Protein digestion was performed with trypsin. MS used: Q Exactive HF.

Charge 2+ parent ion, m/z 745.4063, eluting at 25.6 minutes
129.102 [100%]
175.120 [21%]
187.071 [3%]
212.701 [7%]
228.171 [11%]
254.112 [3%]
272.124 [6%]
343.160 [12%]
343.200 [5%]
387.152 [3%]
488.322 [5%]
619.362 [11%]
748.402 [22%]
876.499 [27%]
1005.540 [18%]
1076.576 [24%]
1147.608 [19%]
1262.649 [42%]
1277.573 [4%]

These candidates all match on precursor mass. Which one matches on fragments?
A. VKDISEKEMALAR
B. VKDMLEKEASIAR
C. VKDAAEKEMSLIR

The answer is C.

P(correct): 99%
Annotated peaks:
175.120 y1
488.322 y4
619.362 y5
748.402 y6
876.499 y7
1005.540 y8
1076.576 y9
1147.608 y10
1262.649 y11
228.171 b2
343.200 b3
187.071 internal DA
254.112 internal AAE-H2O
272.124 internal AAE
387.152 internal DAAE